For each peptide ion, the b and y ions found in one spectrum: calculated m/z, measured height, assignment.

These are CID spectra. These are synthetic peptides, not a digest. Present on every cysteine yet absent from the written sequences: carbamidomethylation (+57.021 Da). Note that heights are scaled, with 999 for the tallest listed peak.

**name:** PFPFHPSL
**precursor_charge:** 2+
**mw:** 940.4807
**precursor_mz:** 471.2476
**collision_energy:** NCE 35
245.128 (340) [b2] 316.187 (130) [y3]
349.187 (30) [y6²⁺] 405.700 (100) [b7²⁺]
422.721 (20) [y7²⁺] 453.246 (50) [y4]
600.314 (10) [y5] 626.309 (140) [b5]
697.367 (999) [y6] 810.393 (10) [b7]
844.435 (30) [y7]

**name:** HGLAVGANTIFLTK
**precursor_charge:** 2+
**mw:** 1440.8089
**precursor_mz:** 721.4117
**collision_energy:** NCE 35
248.160 (50) [y2] 308.172 (130) [b3]
361.245 (70) [y3] 379.209 (210) [b4]
411.217 (40) [b9²⁺] 467.759 (30) [b10²⁺]
478.277 (380) [b5] 508.313 (170) [y4]
532.311 (50) [y10²⁺] 535.299 (50) [b6]
541.293 (40) [b11²⁺] 597.835 (10) [b12²⁺]
606.336 (70) [b7] 621.397 (40) [y5]
648.359 (50) [b13²⁺] 821.426 (50) [b9]
836.488 (100) [y7] 907.525 (120) [y8]
934.510 (190) [b10] 964.546 (999) [y9]
1063.615 (480) [y10] 1081.579 (190) [b11]
1134.652 (559) [y11] 1194.663 (180) [b12]
1247.736 (340) [y12] 1295.711 (80) [b13]
1304.757 (260) [y13]

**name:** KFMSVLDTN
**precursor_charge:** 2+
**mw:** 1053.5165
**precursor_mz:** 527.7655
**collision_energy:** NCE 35
234.108 (187) [y2] 276.171 (47) [b2]
349.135 (359) [y3] 407.211 (250) [b3]
411.215 (31) [b7²⁺] 461.739 (125) [b8²⁺]
462.219 (780) [y4] 494.243 (109) [b4]
561.288 (94) [y5] 593.312 (999) [b5]
648.320 (297) [y6] 706.396 (890) [b6]
779.360 (62) [y7] 821.423 (343) [b7]
922.470 (484) [b8] 926.429 (31) [y8]

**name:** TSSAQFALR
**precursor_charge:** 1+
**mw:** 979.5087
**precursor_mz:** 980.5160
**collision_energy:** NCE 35
276.119 (74) [b3] 288.203 (138) [y2]
347.156 (521) [b4] 359.240 (372) [y3]
475.215 (298) [b5] 506.309 (659) [y4]
622.283 (617) [b6] 634.367 (393) [y5]
693.320 (627) [b7] 705.404 (957) [y6]
792.436 (999) [y7] 806.404 (542) [b8]
879.468 (765) [y8]